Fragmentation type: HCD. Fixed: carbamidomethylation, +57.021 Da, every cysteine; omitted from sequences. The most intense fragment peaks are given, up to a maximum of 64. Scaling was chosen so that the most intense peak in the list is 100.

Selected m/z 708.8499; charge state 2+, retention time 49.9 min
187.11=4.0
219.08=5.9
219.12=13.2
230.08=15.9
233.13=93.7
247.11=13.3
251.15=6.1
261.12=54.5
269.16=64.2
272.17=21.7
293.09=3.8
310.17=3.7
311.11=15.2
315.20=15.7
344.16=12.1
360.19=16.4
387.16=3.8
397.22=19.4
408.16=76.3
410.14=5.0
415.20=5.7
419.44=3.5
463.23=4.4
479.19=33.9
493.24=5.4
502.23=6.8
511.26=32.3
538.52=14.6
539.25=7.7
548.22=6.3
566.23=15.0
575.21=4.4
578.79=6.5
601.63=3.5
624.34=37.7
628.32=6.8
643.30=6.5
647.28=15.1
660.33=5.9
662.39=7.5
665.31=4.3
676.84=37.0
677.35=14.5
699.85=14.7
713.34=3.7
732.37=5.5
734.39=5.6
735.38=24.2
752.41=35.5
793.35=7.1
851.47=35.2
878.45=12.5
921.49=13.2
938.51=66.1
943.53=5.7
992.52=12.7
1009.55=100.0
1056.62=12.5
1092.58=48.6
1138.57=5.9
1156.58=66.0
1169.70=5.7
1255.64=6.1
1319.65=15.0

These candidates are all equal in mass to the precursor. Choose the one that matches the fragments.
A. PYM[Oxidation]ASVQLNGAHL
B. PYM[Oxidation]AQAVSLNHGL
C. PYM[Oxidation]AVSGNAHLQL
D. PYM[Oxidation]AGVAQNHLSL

It is A, PYM[Oxidation]ASVQLNGAHL. The matched b and y ions number 18 for A, 10 for B, 12 for C and 10 for D.

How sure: 0.99
Identified fragments: 187.11 is int(SV) | 219.08 is int(M[Oxidation]A) | 233.13 is a(2)+ | 251.15 is y(2)-H2O+ | 261.12 is b(2)+ | 269.16 is y(2)+ | 311.11 is int(YM[Oxidation]) | 344.16 is b(3)-CH4SO+ | 397.22 is y(4)+ | 408.16 is b(3)+ | 415.20 is b(4)-CH4SO+ | 479.19 is b(4)+ | 502.23 is b(5)-CH4SO+ | 511.26 is y(5)+ | 548.22 is b(5)-H2O+ | 566.23 is b(5)+ | 578.79 is y(11)++ | 624.34 is y(6)+ | 628.32 is y(12)-CH4SO++ | 643.30 is b(12)++ | 647.28 is b(6)-H2O+ | 660.33 is y(12)++ | 699.85 is prec-H2O++ | 735.38 is y(7)-NH3+ | 752.41 is y(7)+ | 793.35 is b(7)+ | 851.47 is y(8)+ | 921.49 is y(9)-NH3+ | 938.51 is y(9)+ | 992.52 is y(10)-NH3+ | 1009.55 is y(10)+ | 1092.58 is y(11)-CH4SO+ | 1138.57 is y(11)-H2O+ | 1156.58 is y(11)+ | 1255.64 is y(12)-CH4SO+ | 1319.65 is y(12)+